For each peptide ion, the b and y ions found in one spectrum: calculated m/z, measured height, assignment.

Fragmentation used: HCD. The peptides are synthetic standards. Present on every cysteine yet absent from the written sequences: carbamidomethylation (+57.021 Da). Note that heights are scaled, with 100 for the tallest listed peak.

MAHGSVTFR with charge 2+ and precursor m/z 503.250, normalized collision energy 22
BEGIN PEAKS
175.12;2 y1+,
203.08;2 b2+,
322.19;1 y2+,
340.14;16 b3+,
397.17;2 b4+,
402.21;100 y7++,
423.24;1 y3+,
437.73;13 y8++,
484.20;1 b5+,
522.30;2 y4+,
583.27;1 b6+,
609.34;5 y5+,
666.36;25 y6+,
684.31;1 b7+,
803.42;5 y7+,
874.45;2 y8+
END PEAKS

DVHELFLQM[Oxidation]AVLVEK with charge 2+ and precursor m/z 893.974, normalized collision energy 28
BEGIN PEAKS
276.16;25 y2+,
352.16;71 b3+,
375.22;27 y3+,
481.20;100 b4+,
488.31;36 y4+,
565.27;29 b9++,
594.29;63 b5+,
600.79;23 b10++,
741.36;27 b6+,
786.93;66 y13++,
854.44;27 b7+,
933.51;20 y8+,
1193.66;43 y10+,
1306.74;36 y11+,
1412.72;23 b12+
END PEAKS

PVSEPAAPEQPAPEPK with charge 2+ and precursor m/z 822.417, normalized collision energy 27
BEGIN PEAKS
147.11;1 y1+,
197.13;37 b2+,
244.17;19 y2+,
284.16;20 b3+,
373.21;1 y3+,
413.20;69 b4+,
470.26;17 y4+,
496.76;3 y9++,
510.26;5 b5+,
532.27;2 y10++,
541.30;1 y5+,
581.29;6 b6+,
616.32;34 y12++,
638.35;21 y6+,
652.33;26 b7+,
680.84;3 y13++,
724.36;3 y14++,
766.41;3 y7+,
773.89;1 y15++,
878.43;1 b9+,
895.45;2 y8+,
992.50;67 y9+,
1006.48;5 b10+,
1063.54;15 y10+,
1103.54;1 b11+,
1134.58;9 y11+,
1174.57;5 b12+,
1231.63;100 y12+,
1360.67;6 y13+,
1400.67;5 b14+,
1447.71;28 y14+,
1546.77;2 y15+
END PEAKS

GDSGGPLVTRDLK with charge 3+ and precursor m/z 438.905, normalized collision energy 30
BEGIN PEAKS
147.11;64 y1+,
173.06;44 b2+,
260.09;4 b3+,
260.20;100 y2+,
316.69;4 y5++,
366.22;4 y6++,
375.22;5 y3+,
422.77;6 y7++,
471.29;35 y8++,
499.80;33 y9++,
528.31;28 y10++,
531.32;8 y4+,
571.83;34 y11++,
632.37;52 y5+,
731.44;45 y6+,
844.53;22 y7+,
941.58;4 y8+
END PEAKS